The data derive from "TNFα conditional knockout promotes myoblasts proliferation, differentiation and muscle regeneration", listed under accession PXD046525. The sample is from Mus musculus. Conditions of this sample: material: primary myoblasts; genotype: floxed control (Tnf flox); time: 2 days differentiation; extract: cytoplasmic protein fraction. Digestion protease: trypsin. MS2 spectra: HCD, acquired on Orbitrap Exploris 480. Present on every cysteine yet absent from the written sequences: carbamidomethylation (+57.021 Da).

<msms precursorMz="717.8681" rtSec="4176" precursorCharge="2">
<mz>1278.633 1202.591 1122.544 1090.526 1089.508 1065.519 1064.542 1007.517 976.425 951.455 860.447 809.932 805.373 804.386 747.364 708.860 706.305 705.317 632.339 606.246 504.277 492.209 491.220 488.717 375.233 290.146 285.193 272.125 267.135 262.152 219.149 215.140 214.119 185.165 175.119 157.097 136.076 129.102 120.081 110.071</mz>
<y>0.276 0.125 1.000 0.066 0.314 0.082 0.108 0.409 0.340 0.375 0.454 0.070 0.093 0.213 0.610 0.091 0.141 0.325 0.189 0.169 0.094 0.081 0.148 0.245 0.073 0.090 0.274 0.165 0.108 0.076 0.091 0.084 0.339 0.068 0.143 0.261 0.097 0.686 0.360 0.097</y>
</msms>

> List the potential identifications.
GVGVDFIDQELSR
Probability correct: 0.99
Lower-ranked matches: none

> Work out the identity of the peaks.
120.08 -> F immonium; 129.10 -> a2; 157.10 -> b2; 175.12 -> y1; 214.12 -> b3; 262.15 -> y2; 272.13 -> GVD internal; 375.23 -> y3; 504.28 -> y4; 632.34 -> y5; 708.86 -> prec-18^2; 747.36 -> y6; 860.45 -> y7; 1007.52 -> y8; 1122.54 -> y9; 1278.63 -> y11